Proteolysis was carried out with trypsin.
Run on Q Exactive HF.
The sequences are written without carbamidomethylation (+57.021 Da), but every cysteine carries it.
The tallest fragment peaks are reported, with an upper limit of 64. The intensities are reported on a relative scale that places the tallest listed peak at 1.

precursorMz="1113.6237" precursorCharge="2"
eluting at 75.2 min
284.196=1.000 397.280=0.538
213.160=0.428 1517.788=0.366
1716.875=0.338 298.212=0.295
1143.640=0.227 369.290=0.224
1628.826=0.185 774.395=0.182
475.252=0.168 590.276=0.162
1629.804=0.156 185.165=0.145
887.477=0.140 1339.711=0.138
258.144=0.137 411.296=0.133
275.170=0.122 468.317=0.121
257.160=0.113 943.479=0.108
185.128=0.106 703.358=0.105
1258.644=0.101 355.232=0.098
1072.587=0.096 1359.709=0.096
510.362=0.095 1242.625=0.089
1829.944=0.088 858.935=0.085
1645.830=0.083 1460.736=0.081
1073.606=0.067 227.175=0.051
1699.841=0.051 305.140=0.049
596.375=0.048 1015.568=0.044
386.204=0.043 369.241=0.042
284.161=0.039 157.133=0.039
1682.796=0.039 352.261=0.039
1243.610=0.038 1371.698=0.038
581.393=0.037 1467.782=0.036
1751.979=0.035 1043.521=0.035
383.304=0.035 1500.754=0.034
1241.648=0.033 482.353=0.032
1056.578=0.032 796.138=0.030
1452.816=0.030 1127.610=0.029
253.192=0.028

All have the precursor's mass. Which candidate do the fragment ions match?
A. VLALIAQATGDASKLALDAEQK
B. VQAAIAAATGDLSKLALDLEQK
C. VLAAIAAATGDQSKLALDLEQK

Option A. Count of matched b and y ions: 19 for A, 1 for B and 5 for C.

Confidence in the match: near certain, 99%
Fragment assignments: 275.170: y2, 475.252: y4, 590.276: y5, 703.358: y6, 774.395: y7, 887.477: y8, 1015.568: y9, 1517.788: y15, 1645.830: y16, 1716.875: y17, 858.935: y17^2, 1829.944: y18, 213.160: b2, 284.196: b3, 397.280: b4, 510.362: b5, 581.393: b6, 1452.816: b15, 1751.979: b18, 257.160: y2-H2O, 258.144: y2-NH3, 386.204: y3-H2O, 1500.754: y15-NH3, 1628.826: y16-NH3, 1699.841: y17-NH3, 185.165: a2, 157.133: int. LA-CO, 185.128: int. LA, 227.175: int. LI, 298.212: int. LAL, 411.296: int. LALI